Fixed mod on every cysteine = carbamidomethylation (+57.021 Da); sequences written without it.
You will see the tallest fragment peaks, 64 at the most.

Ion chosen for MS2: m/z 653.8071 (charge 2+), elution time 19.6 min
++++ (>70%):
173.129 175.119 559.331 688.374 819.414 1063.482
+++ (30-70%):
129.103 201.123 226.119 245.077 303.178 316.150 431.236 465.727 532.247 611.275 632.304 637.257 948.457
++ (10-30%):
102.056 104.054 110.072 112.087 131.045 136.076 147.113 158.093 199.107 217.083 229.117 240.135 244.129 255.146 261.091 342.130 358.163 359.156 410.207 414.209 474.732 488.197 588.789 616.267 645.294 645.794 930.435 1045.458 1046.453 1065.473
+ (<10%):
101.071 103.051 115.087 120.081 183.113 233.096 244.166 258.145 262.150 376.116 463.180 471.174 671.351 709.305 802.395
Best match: [Carbamyl]-SLDEMEKQQR - 99%
Chemical formula: C51H87N17O21S | Calculated monoisotopic mass: 1305.5983 Da | Intensity explained: 69% | Backbone bonds with an ion: 9 of 9 | Protein: Splicing factor, proline- and glutamine-rich (SFPQ, P23246) | Protein's organism: Homo sapiens | Measured neutral mass: 1305.600 Da
Annotation:
y1	175.119
y2	303.178
y3	431.236
y4	559.331
y5	688.374
y6	819.414
y6²⁺	410.207
y7	948.457
y7²⁺	474.732
y8	1063.482
y8²⁺	532.247
y9²⁺	588.789
b1	131.045
b2	244.129
b3	359.156
b4	488.197
y1-NH3	158.093
y3-NH3	414.209
y5-NH3	671.351
y6-NH3	802.395
y7-H2O²⁺	465.727
y8-NH3	1046.453
b2-H2O	226.119
a1	103.051
precursor-NH3²⁺	645.294
int(LD-CO)	201.123
int(DE-CO)	217.083
int(LD)	229.117
int(EM-CO)	233.096
int(EK-H2O)	240.135
int(DE)	245.077
int(EK)	258.145
int(EM)	261.091
int(LDE)	358.163
int(DEM)	376.116
Imm-Q	101.071
Imm-E	102.056
Imm-M	104.054
Imm-R-NH3	112.087
precursor-NH3²⁺+i	645.794

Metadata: The material is from Homo sapiens. Conditions of this sample: material: lung tissue; clinical group: lung squamous cell carcinoma tumor; method: label-free LC-MS/MS, Q Exactive, basic reversed-phase fractionation; fraction: bRPLC fraction 08. Digestion protease: trypsin. The fragments were produced by HCD.